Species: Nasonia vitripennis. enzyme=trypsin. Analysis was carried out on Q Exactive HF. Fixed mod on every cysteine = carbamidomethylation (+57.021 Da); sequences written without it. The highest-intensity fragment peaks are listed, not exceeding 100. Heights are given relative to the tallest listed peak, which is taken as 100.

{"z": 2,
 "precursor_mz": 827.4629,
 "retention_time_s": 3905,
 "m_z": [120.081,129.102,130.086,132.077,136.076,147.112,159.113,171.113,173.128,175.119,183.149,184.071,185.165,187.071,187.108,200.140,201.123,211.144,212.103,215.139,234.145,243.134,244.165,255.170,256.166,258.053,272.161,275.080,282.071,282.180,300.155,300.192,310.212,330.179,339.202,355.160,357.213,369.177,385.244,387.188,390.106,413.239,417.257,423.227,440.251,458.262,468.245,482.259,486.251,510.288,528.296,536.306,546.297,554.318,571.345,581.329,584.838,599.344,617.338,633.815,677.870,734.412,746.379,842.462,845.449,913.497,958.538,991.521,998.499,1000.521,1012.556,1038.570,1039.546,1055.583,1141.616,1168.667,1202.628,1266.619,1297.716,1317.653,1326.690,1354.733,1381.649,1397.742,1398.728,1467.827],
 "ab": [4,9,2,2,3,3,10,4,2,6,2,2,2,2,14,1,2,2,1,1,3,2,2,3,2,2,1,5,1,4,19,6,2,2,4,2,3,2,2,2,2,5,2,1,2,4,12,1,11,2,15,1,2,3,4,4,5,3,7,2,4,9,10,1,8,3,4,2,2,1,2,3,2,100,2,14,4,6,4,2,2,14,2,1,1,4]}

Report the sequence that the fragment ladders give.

Precursor m/z 827.4629, charge 2+, neutral mass 1652.911 Da.

With water plus a proton (19.018) as the starting point, the y ladder from the C-terminus reads:
y1 175.119: +156.101 = R
y3 417.257: +242.138 = perhaps E + L/I, or K + N (order unknown)
y4 546.297: +129.040 = E
y5 617.338: +71.041 = A
y6 746.379: +129.041 = E
y7 845.449: +99.070 = V
y8 958.538: +113.089 = L/I
y9 1055.583: +97.045 = P
y10 1168.667: +113.084 = L/I
y11 1297.716: +129.049 = E
y12 1354.733: +57.017 = G
y13 1467.827: +113.094 = L/I
Taking the last y ion from MH+ leaves 186.09 = perhaps W, or S + V (order unknown)

Starting from a proton (1.007), the b series reads from the N-terminus:
b2 187.108: +186.101 = perhaps S + V (order unknown)
b3 300.192: +113.084 = L/I
b4 357.213: +57.021 = G
b5 486.251: +129.038 = E
b6 599.344: +113.093 = L/I

Sequence with mass gaps: (186.101 Da)LGELPLVEAE(242.138 Da)R. Leu and Ile weigh the same, so both are written L.

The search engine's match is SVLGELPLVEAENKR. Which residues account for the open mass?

SV accounts for the 186.101 gap (calc. 186.100).
NK accounts for the 242.138 gap (calc. 242.138).
The whole peptide comes to 1652.910 Da, against 1652.911 measured.

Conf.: firm
Fragment matches:
159.11,a2
171.11,internal-LG
175.12,y1
183.15,internal-LP-CO
187.07,internal-GE
187.11,b2
211.14,internal-LP
215.14,internal-EL-CO
243.13,internal-EL
282.18,b3-H2O
300.16,internal-LGE
300.19,b3
310.21,internal-PLV
339.20,b4-H2O
357.21,b4
413.24,internal-LGEL
417.26,y3
423.23,y7^2
458.26,a5
468.25,b5-H2O
486.25,b5
528.30,y9^2
546.30,y4
571.35,a6
581.33,b6-H2O
584.84,y10^2
599.34,b6
617.34,y5
677.87,y12^2
734.41,y13^2
746.38,y6
845.45,y7
958.54,y8
1055.58,y9
1168.67,y10
1297.72,y11
1354.73,y12
1467.83,y13
Probably mixed in: NCDPNGPLMM[Oxidation]YISK/2 at m/z 828.36, with y1 147.11, y2 234.15, b2 275.08, b3 390.11, y8 998.50, y11 1266.62, y12 1381.65